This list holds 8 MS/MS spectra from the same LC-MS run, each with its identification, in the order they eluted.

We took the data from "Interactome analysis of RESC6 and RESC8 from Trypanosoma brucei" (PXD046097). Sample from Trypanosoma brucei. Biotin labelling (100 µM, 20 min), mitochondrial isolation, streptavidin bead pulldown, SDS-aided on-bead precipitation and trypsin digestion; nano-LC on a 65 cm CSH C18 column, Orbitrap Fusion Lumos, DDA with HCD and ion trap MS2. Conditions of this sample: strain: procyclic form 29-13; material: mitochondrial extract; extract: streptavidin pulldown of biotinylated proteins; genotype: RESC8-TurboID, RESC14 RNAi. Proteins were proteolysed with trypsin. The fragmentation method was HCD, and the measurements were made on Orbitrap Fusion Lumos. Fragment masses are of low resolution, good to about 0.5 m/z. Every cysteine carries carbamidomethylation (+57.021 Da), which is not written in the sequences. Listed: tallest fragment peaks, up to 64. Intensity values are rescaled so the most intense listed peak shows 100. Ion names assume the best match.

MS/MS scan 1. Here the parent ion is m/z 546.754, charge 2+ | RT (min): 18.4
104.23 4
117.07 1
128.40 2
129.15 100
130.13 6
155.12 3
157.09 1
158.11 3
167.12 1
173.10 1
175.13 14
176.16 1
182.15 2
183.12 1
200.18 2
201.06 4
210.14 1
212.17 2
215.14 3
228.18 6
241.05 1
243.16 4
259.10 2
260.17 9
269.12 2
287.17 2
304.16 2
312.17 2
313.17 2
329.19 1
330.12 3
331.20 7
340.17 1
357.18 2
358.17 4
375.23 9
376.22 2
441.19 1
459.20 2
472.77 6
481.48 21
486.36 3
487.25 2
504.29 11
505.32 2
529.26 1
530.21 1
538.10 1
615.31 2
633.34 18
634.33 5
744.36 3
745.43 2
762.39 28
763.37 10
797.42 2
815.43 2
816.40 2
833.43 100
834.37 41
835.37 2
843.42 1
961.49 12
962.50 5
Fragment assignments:
* 175.13 = y1 +R
* 375.23 = y3 +AE
* 504.29 = y4 +E
* 633.34 = y5 +E
* 762.39 = y6 +E
* 833.43 = y7 +A
* 961.49 = y8 +K
* 481.48 = y8(2+)
* 260.17 = b2 +MK
* 331.20 = b3 +A
* 158.11 = y1-NH3
* 357.18 = y3-H2O
* 358.17 = y3-NH3
* 486.36 = y4-H2O
* 615.31 = y5-H2O
* 744.36 = y6-H2O
* 816.40 = y7-NH3
* 243.16 = b2-NH3
* 313.17 = b3-H2O
* 376.22 = y3 iso1
* 505.32 = y4 iso1
* 634.33 = y5 iso1
* 763.37 = y6 iso1
* 834.37 = y7 iso1
* 962.50 = y8 iso1
Sequences that fit:
- MKAEEEAER (99%)
Explained intensity: 63%; Protein match: DUF7759 domain-containing protein (Tb04.3M17.610, Q584J4)

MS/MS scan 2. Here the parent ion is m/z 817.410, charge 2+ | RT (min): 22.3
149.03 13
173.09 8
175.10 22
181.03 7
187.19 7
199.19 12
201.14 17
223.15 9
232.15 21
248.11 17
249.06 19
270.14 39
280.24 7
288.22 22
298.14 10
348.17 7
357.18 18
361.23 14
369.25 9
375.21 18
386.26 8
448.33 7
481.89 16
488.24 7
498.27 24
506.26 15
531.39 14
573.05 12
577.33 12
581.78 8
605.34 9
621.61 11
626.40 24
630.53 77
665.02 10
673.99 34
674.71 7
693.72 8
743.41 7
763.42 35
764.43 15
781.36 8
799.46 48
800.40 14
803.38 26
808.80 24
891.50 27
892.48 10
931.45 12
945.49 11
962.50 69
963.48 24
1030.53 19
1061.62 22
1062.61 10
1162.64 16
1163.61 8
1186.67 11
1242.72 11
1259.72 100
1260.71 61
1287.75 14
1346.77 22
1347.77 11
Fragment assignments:
* 232.15 = y2 +GR
* 361.23 = y3 +E
* 498.27 = y4 +H
* 626.40 = y5 +Q
* 763.42 = y6 +H
* 891.50 = y7 +Q
* 962.50 = y8 +A
* 481.89 = y8(2+)
* 1061.62 = y9 +V
* 531.39 = y9(2+)
* 1162.64 = y10 +T
* 581.78 = y10(2+)
* 1259.72 = y11 +P
* 630.53 = y11(2+)
* 1346.77 = y12 +S
* 673.99 = y12(2+)
* 288.22 = b3 +SSL
* 375.21 = b4 +S
* 743.41 = b8
* 945.49 = y8-NH3
* 665.02 = y12-H2O(2+)
* 270.14 = b3-H2O
* 357.18 = b4-H2O
* 175.10 = b2 or y1
* 764.43 = y6 iso1
* 892.48 = y7 iso1
* 963.48 = y8 iso1
* 1062.61 = y9 iso1
* 1163.61 = y10 iso1
* 1260.71 = y11 iso1
* 1347.77 = y12 iso1
Sequences that fit:
- SSLSPTVAQHQHEGR (99%)
Explained intensity: 66%; Protein match: DUF7759 domain-containing protein (Tb04.3M17.610, Q584J4); Protein positions: 25-39

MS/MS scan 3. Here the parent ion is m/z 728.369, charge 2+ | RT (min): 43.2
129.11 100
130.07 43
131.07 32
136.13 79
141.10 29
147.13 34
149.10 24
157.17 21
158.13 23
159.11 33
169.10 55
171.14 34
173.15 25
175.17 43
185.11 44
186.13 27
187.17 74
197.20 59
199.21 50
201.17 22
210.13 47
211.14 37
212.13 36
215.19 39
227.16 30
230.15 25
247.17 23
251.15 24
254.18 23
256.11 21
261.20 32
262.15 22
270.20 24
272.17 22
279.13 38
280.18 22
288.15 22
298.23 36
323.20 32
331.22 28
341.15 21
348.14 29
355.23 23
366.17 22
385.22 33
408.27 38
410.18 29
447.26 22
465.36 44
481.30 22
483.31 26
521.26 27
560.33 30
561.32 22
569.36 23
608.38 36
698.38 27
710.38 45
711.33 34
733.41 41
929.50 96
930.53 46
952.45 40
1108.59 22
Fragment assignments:
* 147.13 = y1 +K
* 261.20 = y2 +N
* 408.27 = y3 +F
* 521.26 = y4 +L
* 608.38 = y5 +S
* 952.45 = y9
* 215.19 = b2 +LT
* 561.32 = b6
* 129.11 = y1-H2O
* 197.20 = b2-H2O
* 298.23 = b3-H2O
* 385.22 = b4-H2O
* 187.17 = a2
* 288.15 = a3
Sequences that fit:
- LTTSTGSAESLFNK (99%)
Explained intensity: 26%; Protein match: Succinate dehydrogenase assembly factor 4, mitochondrial (Tb08.29O9.130, Q580H4); Protein positions: 50-63

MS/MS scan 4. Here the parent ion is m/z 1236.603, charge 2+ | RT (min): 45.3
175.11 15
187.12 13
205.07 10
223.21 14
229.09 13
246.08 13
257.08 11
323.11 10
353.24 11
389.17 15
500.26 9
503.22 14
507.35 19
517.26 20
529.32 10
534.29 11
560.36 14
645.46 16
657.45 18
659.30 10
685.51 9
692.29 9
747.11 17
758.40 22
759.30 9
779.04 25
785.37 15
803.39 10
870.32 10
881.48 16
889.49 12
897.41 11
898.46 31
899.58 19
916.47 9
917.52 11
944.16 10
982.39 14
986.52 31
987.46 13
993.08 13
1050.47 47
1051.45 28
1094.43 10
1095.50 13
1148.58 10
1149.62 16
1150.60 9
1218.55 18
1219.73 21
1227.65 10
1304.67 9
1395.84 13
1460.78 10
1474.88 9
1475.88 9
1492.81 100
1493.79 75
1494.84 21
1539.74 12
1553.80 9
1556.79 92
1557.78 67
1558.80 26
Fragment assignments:
* 175.11 = y1 +R
* 503.22 = y4 +EAQ
* 1050.47 = y9
* 1149.62 = y10 +V
* 1556.79 = y14
* 779.04 = y14(2+)
* 803.39 = b8
* 916.47 = b9 +L
* 1539.74 = y14-NH3
* 529.32 = b6-H2O
* 785.37 = b8-H2O
* 898.46 = b9-H2O
* 1227.65 = parent-H2O(2+)
* 899.58 = b9-H2O iso1
* 1051.45 = y9 iso1
* 1150.60 = y10 iso1
* 1557.78 = y14 iso1
Sequences that fit:
- GTPYGAQQLPPNVVPSSM(+15.99)EEAQR (90%)
Explained intensity: 35%; Protein match: Uncharacterized protein (30M24.380, Q586P5); Protein positions: 294-316

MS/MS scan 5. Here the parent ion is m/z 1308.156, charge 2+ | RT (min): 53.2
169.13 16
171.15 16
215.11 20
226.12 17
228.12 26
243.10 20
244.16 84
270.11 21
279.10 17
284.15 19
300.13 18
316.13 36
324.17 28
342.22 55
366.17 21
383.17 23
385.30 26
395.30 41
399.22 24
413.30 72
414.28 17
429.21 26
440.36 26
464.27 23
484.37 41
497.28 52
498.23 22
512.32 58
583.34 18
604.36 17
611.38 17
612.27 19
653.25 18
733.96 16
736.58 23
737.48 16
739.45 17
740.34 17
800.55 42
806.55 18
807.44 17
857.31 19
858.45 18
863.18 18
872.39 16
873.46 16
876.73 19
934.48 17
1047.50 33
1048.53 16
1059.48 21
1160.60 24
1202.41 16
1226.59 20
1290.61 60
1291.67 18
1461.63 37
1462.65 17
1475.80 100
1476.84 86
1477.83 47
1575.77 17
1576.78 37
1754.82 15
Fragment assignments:
* 244.16 = y2 +PK
* 440.36 = y4 +PV
* 497.28 = y5 +G
* 800.55 = y8 +GM(+15.99)V
* 1059.48 = y11 +GSD
* 1290.61 = y14 +GSS
* 1461.63 = y16 +GN
* 1575.77 = y17 +N
* 243.10 = b2 +EL
* 342.22 = b3 +V
* 413.30 = b4 +A
* 512.32 = b5 +V
* 611.38 = b6 +V
* 739.45 = b7 +Q
* 226.12 = y2-H2O
* 324.17 = b3-H2O
* 395.30 = b4-H2O
* 215.11 = a2
* 385.30 = a4
* 484.37 = a5
* 583.34 = a6
* 414.28 = b4 iso1
* 498.23 = y5 iso1
* 1291.67 = y14 iso1
* 1462.65 = y16 iso1
Sequences that fit:
- ELVAVVQSTLNGNGSSGSDGM(+15.99)VGPVPK (99%)
Explained intensity: 47%; Protein match: Prokaryotic-type class I peptide chain release factors domain-containing protein (Tb10.70.7440, Q38CG3); Protein positions: 567-593

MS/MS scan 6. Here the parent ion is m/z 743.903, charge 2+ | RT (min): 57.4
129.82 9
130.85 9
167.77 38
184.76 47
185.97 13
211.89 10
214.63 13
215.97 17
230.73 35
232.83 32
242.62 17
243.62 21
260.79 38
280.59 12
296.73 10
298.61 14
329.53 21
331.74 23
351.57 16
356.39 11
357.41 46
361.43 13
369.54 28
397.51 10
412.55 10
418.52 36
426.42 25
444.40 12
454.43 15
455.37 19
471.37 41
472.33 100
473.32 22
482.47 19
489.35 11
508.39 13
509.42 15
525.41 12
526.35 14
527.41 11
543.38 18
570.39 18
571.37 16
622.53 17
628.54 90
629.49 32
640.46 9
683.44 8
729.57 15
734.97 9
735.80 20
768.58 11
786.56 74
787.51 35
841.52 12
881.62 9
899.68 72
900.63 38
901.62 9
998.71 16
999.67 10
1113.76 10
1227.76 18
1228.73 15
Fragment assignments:
* 418.52 = y4
* 628.54 = y6 +PL
* 729.57 = y7 +T
* 786.56 = y8 +G
* 899.68 = y9 +L
* 998.71 = y10 +V
* 1113.76 = y11 +D
* 489.35 = b4
* 768.58 = y8-H2O
* 881.62 = y9-H2O
* 471.37 = b4-H2O
* 472.33 = b4-NH3
* 570.39 = b5-H2O
* 683.44 = b6-H2O
* 841.52 = b8-H2O
* 356.39 = b3-H2O or y7-H2O(2+)
* 1227.76 = y12 or b12
* 734.97 = parent-H2O(2+)
* 473.32 = b4-NH3 iso1
* 629.49 = y6 iso1
* 787.51 = y8 iso1
* 900.63 = y9 iso1
* 999.67 = y10 iso1
Sequences that fit:
- QMNDVLGTPLSALK (99%)
Explained intensity: 48%; Protein match: Reiske iron-sulfur protein, mitochondrial (Tb09.211.4700, Q38D40); Protein positions: 203-216

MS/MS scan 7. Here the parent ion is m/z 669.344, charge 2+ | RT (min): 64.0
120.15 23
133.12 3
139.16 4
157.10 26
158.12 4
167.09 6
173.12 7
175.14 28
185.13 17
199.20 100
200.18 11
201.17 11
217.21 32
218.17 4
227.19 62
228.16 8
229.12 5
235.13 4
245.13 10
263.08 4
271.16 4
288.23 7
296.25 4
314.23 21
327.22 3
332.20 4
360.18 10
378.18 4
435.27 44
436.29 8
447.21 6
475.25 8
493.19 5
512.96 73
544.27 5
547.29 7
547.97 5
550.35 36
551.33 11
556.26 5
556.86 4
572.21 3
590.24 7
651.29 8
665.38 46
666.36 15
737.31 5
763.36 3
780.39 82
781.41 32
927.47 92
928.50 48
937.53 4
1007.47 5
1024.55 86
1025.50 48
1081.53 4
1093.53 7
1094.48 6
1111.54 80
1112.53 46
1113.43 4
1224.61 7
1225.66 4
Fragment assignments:
* 175.14 = y1 +R
* 288.23 = y2 +I
* 435.27 = y3 +F
* 550.35 = y4 +D
* 665.38 = y5 +D
* 780.39 = y6 +D
* 927.47 = y7 +F
* 1024.55 = y8 +P
* 512.96 = y8(2+)
* 1111.54 = y9 +S
* 556.26 = y9(2+)
* 1224.61 = y10 +L
* 227.19 = b2 +LL
* 314.23 = b3 +S
* 157.10 = y1-H2O
* 271.16 = y2-NH3
* 763.36 = y6-NH3
* 1007.47 = y8-NH3
* 1093.53 = y9-H2O
* 547.29 = y9-H2O(2+)
* 296.25 = b3-H2O
* 199.20 = a2
* 120.15 = immonium F
* 436.29 = y3 iso1
* 551.33 = y4 iso1
* 666.36 = y5 iso1
* 781.41 = y6 iso1
* 928.50 = y7 iso1
* 1025.50 = y8 iso1
* 1112.53 = y9 iso1
* 1225.66 = y10 iso1
Sequences that fit:
- LLSPFDDDFIR (99%)
Explained intensity: 83%; Protein match: SET domain-containing protein (Tb04.1D20.170, Q57Y34); Protein positions: 288-298

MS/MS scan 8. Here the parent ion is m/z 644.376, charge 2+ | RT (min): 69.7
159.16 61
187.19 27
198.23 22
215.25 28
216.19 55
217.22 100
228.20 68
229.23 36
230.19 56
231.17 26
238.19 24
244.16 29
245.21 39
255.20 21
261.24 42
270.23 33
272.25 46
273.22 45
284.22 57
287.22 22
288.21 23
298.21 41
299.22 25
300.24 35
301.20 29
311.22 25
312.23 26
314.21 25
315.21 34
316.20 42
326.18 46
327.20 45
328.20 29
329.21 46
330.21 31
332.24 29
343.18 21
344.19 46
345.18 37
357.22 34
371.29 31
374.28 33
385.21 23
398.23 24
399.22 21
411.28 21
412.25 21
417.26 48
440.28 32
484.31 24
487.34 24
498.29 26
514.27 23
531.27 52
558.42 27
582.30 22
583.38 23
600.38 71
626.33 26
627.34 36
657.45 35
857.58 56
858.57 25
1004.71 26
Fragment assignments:
* 261.24 = y2 +NK
* 374.28 = y3 +I
* 487.34 = y4 +I
* 558.42 = y5 +A
* 657.45 = y6 +V
* 329.21 = y6(2+)
* 857.58 = y8 +SI
* 1004.71 = y9 +F
* 187.19 = b2 +DA
* 284.22 = b3 +P
* 244.16 = y2-NH3
* 159.16 = a2
* 858.57 = y8 iso1
Sequences that fit:
- DAPFSIVAIINK (99%)
Explained intensity: 22%; Protein match: Uncharacterized protein (Tb11.01.6320, Q381W5); Protein positions: 421-432